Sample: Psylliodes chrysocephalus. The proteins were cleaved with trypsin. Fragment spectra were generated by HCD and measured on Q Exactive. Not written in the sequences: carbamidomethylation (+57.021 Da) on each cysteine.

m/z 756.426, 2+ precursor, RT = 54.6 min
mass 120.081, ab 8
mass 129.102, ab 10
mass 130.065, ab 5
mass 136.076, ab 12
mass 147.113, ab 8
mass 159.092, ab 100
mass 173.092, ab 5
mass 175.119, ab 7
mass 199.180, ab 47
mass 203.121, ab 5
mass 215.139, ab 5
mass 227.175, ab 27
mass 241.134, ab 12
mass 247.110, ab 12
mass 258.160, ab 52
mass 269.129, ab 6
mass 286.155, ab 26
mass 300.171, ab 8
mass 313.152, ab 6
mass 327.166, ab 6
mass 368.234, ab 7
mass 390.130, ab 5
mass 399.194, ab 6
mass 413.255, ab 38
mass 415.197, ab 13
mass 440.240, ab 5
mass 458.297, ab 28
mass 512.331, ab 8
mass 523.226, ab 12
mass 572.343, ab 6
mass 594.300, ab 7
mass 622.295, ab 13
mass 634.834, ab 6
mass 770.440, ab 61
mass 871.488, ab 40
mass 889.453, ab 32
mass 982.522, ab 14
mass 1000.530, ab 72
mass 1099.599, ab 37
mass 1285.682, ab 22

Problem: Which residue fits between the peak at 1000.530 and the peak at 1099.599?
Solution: Measured gap 99.069 versus residue mass 99.068: a match to valine (V).

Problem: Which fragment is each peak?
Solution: 147.113: y1, 458.297: y4, 572.343: y5, 770.440: y7, 871.488: y8, 1000.530: y9, 1099.599: y10, 1285.682: y11, 227.175: b2, 413.255: b3, 129.102: y1-H2O, 982.522: y9-H2O, 634.834: y11-NH3++, 199.180: a2, 215.139: TL internal, 258.160: WV-CO internal, 286.155: WV internal, 300.171: IW internal, 313.152: PTN internal, 415.197: WVE internal, 159.092: imm W

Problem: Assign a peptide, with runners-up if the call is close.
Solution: LIWVETPTNPTLK (near certain)

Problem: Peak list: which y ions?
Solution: y1, y4, y5, y7, y8, y9, y10 and y11.

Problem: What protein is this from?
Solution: cystathionine gamma-lyase (PSYICH_LOCUS1397, A0A9P0CIG1), residues 157 to 169.